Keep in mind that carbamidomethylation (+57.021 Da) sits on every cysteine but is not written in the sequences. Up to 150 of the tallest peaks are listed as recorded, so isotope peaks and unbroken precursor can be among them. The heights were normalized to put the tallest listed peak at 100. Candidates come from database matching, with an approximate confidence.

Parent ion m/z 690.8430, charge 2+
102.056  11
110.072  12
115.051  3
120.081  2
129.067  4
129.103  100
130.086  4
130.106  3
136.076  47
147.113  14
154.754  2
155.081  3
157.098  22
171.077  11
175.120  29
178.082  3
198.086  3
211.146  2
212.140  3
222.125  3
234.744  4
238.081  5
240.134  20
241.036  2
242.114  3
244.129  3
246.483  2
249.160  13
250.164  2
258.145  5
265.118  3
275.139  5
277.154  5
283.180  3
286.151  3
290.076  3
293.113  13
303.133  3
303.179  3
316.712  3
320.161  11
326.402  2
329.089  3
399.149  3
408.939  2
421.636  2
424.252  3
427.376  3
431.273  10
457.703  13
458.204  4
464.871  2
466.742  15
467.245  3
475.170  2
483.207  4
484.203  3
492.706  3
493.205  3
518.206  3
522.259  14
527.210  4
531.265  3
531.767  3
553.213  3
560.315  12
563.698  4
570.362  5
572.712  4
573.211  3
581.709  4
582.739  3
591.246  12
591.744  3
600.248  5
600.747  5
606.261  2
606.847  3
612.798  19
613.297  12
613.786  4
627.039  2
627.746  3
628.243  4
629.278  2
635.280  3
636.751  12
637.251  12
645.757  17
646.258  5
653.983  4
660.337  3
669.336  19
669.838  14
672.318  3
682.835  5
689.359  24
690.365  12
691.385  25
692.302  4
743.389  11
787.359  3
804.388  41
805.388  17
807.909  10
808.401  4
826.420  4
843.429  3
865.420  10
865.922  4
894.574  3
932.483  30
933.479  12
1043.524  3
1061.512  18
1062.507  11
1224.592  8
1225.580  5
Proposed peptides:
#1 (+43.01)-IYEKDEEKQR: 99%
Formula: C58H93N17O22
Monoisotopic mass: 1379.6681 Da
Precursor error: +2.4 ppm
Matched intensity: 52%
Cleavages seen: 8 of 9
Precursor neutral mass: 1379.671 Da
Fragment assignments: a1 (129.103), imm(Y) (136.076), y6 (804.388), y7 (932.483), y1 (175.120), b1 (157.098), internal EK-H2O (240.134), y9²⁺ (612.798), y8 (1061.512), y6 M+1 (805.388), y7²⁺ (466.742), y8-H2O²⁺ (522.259), internal YE (293.113), y9²⁺ M+1 (613.297), y4 (560.315), y7 M+1 (933.479), b2 (320.161), y8 M+1 (1062.507), imm(E) (102.056), y3 (431.273), y9 (1224.592), internal EK (258.145), y8-H2O (1043.524), y7²⁺ M+1 (467.245), internal KD (244.129), y6-NH3 (787.359), y2 (303.179), a1 M+1 (130.106), y8²⁺ M+1 (531.767), y8²⁺ (531.265), internal YE-CO (265.118), y2-NH3 (286.151)

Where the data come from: Organism of origin: Homo sapiens. Sample details: material: lung tissue; clinical group: adjacent non-tumor lung; method: label-free LC-MS/MS, Q Exactive, basic reversed-phase fractionation; fraction: bRPLC fraction 08. The digesting enzyme was trypsin. These are HCD spectra.